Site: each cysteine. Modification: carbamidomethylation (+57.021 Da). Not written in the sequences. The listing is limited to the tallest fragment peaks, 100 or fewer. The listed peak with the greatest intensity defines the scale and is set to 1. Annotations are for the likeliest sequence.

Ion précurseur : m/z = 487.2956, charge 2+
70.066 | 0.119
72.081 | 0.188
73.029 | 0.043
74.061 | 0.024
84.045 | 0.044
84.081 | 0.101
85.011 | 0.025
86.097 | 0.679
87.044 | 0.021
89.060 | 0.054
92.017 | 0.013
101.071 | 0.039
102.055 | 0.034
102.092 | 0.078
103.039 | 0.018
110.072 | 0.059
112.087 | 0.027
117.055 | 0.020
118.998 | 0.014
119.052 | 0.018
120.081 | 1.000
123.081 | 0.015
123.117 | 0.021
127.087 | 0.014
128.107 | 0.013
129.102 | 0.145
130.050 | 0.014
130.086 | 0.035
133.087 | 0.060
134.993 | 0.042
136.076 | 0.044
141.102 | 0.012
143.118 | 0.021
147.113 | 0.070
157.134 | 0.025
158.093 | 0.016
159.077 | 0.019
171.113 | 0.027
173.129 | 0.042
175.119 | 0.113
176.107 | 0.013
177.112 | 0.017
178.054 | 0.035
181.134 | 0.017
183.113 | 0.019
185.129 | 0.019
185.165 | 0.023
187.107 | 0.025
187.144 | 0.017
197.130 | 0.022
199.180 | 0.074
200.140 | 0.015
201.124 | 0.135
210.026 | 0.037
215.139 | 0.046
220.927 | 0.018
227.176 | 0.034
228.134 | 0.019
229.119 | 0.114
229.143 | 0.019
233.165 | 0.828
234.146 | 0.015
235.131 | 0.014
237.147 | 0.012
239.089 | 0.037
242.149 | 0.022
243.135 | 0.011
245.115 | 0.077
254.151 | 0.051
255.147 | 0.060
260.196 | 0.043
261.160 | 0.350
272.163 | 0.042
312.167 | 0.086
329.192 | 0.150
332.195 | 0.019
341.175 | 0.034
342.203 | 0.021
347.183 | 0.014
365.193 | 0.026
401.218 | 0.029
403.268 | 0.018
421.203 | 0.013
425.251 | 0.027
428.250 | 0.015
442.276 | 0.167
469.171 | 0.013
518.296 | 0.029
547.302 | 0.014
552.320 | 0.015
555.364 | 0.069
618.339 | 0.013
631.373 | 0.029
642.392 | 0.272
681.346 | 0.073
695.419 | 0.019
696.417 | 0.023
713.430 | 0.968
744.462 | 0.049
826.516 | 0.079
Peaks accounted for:
175.119: y1 +R
329.192: y3 +GP
442.276: y4 +L
555.364: y5 +I
642.392: y6 +S
713.430: y7 +A
826.516: y8 +L
261.160: b2 +FL
332.195: b3 +A
158.093: y1-NH3
255.147: y2-NH3
312.167: y3-NH3
425.251: y4-NH3
695.419: y7-H2O
401.218: b4-H2O
233.165: a2
143.118: int. LG-CO
157.134: int. LA-CO
159.077: int. AS
171.113: int. LG
173.129: int. SI-CO
183.113: int. SI-H2O
185.129: int. LA
199.180: int. IL-CO
201.124: int. SI
227.176: int. IL
254.151: int. LAS-H2O
272.163: int. LAS
70.066: P immonium
86.097: L/I immonium
112.087: R-NH3 immonium
120.081: F immonium
Candidate sequences:
#1 FLASILGPR - 99%
Chemical formula: C46H76N12O11
Calculated mass: 972.5757 Da
Precursor mass error: +1.0 ppm
Explained intensity: 70%
Bonds covered: 7 of 8
Precursor neutral mass: 972.577 Da
Stretches of unproven order: G7-P8

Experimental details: Species listed for the study: Chlamydomonas reinhardtii and Saccharomyces cerevisiae. Sample conditions: material: cell lysate; medium: full medium with 2% glucose; extract: GFP-Trap co-immunoprecipitation, on-bead tryptic digest. Cleaved with trypsin. Mass spectrometer used: Q Exactive HF. The peak lists were processed by MaxQuant, which moves fragments of known charge to their 1+ m/z.